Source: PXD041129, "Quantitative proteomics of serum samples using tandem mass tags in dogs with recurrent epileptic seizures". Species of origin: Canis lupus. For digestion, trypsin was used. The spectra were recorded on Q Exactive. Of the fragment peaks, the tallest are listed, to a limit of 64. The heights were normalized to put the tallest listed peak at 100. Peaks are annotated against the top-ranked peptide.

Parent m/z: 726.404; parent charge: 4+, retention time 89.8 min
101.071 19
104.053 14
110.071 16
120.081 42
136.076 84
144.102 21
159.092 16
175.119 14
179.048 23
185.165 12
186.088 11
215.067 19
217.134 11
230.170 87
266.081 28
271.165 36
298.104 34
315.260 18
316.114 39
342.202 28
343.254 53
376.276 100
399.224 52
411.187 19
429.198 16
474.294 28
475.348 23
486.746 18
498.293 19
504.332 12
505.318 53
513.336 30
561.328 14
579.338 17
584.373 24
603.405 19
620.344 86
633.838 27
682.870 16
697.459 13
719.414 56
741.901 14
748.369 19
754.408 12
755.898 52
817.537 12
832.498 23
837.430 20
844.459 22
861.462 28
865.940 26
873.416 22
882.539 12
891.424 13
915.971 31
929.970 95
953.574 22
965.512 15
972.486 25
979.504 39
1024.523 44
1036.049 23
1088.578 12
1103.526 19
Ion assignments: y1 +K(tmt) 376.276, y2 +E 505.318, y3 +D 620.344, y4 +V 719.414, y5 +L 832.498, b9²⁺ 633.838, b11²⁺ +PF 755.898, b12²⁺ +Y 837.430, b13²⁺ +G 865.940, b14²⁺ +Q 929.970, b15²⁺ +V 979.504, b16²⁺ +L 1036.049, immonium Q 101.071, immonium F 120.081, immonium Y 136.076, cleaved tag 230.170
Proposed peptides:
* (tmt)-ADTYYRPGLPFYGQVLLVDEK(tmt) [90%]
Chemical formula: C131[13C]8H210N28[15N]2O37; Intensity explained: 45%; Bond coverage: 11 of 20; Precursor neutral mass: 2901.587 Da